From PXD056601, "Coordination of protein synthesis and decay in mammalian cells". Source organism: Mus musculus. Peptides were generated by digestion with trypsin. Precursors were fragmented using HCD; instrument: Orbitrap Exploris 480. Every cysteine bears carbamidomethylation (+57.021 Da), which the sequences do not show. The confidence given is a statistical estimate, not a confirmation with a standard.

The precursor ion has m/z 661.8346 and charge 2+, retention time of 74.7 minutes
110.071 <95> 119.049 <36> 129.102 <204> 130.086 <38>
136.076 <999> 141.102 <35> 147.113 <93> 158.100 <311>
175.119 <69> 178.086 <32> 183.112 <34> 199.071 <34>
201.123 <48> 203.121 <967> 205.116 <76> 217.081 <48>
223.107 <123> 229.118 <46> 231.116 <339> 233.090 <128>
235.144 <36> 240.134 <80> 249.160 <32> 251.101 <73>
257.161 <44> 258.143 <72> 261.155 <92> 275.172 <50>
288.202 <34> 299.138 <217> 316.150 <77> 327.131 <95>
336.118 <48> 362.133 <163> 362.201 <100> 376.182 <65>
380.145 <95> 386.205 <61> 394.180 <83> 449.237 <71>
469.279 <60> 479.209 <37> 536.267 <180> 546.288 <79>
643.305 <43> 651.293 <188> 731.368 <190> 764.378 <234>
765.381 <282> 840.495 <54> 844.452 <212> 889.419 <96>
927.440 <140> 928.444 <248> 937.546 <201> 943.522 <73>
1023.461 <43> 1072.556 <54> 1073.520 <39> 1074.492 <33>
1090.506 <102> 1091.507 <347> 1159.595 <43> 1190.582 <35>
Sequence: YSQ(+0.98)VLANGLDNK
Certainty: secure, 99%
Could also be: nothing close
Modified residues: deamidation on Q3
Molecular formula: C57H91N15O21
Calculated mass: 1321.6514 Da
Intensity explained: 34%
Bond coverage: 9 of 11
Precursor neutral mass: 1321.655 Da
Matched peaks: 147.113 y(1), 261.155 y(2), 376.182 y(3), 546.288 y(5), 731.368 y(7), 844.452 y(8), 943.522 y(9), 1072.556 y(10), 1159.595 y(11), 251.101 b(2), 380.145 b(3), 479.209 b(4), 129.102 y(1)-H2O, 130.086 y(1)-NH3, 643.305 y(6)-NH3, 233.090 b(2)-H2O, 362.133 b(3)-H2O, 223.107 a(2), 316.150 SQ(+0.98)V internal, 136.076 immonium Y